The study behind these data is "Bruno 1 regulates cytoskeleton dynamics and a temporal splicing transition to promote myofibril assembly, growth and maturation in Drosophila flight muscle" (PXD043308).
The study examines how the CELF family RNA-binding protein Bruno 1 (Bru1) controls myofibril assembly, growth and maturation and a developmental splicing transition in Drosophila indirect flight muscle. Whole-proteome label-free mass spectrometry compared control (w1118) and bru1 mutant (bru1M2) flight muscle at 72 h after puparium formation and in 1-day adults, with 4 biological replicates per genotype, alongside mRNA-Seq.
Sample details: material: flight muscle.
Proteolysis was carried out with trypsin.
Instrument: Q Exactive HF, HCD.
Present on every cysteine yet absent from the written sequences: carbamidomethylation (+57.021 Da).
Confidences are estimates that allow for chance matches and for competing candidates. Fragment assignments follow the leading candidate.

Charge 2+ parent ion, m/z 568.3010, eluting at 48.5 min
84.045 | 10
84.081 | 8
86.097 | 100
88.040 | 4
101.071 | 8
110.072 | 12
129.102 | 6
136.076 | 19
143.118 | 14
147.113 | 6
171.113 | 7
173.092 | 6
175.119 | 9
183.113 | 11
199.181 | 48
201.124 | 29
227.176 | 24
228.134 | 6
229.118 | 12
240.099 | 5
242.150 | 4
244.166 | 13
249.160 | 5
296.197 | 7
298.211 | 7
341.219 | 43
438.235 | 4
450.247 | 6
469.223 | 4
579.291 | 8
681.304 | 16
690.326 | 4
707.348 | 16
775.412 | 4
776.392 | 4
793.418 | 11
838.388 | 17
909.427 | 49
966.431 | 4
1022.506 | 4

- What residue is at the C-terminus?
  Arginine, i.e. R.

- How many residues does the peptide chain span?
  It contains 9 residues.

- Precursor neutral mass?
  (m/z − 1.00728) × 2 = 1134.587 Da.

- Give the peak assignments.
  [(175.12, "y1+ +R"), (450.25, "y3+ +QF"), (579.29, "y4+ +E"), (707.35, "y5+ +Q"), (838.39, "y6+ +M"), (909.43, "y7+ +A"), (1022.51, "y8+ +L"), (227.18, "b2+ +LL"), (298.21, "b3+ +A"), (690.33, "y5-NH3+"), (199.18, "a2+"), (84.05, "E-H2O immonium"), (86.10, "L/I immonium"), (101.07, "Q immonium")]

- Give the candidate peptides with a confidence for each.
  LLAMQEQFR (near certain, 99%)

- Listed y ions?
  y1, y3, y4, y5, y6, y7 and y8.